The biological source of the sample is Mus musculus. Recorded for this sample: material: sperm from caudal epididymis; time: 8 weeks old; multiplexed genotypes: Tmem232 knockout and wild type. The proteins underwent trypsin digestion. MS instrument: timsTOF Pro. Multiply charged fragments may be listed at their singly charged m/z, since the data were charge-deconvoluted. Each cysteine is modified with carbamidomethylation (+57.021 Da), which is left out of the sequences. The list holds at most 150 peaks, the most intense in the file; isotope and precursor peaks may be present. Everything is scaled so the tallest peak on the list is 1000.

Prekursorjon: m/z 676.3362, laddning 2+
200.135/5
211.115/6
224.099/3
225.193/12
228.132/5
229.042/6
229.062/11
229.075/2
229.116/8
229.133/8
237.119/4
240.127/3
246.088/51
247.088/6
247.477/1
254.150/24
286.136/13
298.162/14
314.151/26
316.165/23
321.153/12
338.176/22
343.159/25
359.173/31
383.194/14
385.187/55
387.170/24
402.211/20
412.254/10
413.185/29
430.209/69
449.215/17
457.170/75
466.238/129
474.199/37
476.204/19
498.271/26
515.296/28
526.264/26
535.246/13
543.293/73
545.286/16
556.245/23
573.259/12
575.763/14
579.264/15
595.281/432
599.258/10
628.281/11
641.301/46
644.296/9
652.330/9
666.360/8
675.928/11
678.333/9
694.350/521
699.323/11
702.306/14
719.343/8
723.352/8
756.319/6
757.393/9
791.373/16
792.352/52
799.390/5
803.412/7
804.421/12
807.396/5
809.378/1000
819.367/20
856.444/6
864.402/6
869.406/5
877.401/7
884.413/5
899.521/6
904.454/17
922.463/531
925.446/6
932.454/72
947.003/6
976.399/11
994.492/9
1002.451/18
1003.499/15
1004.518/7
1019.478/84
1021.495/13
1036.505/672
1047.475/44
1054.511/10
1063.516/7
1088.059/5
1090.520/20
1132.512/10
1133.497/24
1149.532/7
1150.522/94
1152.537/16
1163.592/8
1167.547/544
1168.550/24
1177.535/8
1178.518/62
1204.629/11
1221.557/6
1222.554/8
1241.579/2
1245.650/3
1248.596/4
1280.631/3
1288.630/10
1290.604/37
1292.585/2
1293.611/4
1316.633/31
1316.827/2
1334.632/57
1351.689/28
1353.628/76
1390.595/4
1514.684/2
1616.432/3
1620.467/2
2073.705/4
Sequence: AIMNLDVEQYR (0.99)
Formula: C58H94N16O19S
Mass error: -1.7 ppm
Explained intensity: 78%
Bonds covered: 10 of 10
Taxon: Mus musculus
Neutral mass: 1350.658 Da
Order taken from the database: none
Matched peaks: 228.132 int. NL, 229.116 int. LD, 246.088 int. MN, 298.162 b3-H2O, 316.165 b3, 321.153 y2-NH3, 338.176 y2, 343.159 int. NLD, 359.173 int. IMN, 413.185 b4-NH3, 430.209 b4, 449.215 y3-NH3, 466.238 y3, 474.199 int. MNLD, 515.296 a5, 526.264 b5-NH3, 543.293 b5, 575.763 y9-NH3 2+, 595.281 y4, 641.301 b6-NH3, 694.350 y5, 757.393 b7, 791.373 y6-H2O, 792.352 y6-NH3, 809.378 y6, 869.406 b8-NH3, 904.454 y7-H2O, 922.463 y7, 1019.478 y8-NH3, 1036.505 y8, 1149.532 y9-H2O, 1150.522 y9-NH3, 1167.547 y9, 1168.550 y9 iso1, 1177.535 b10, 1280.631 y10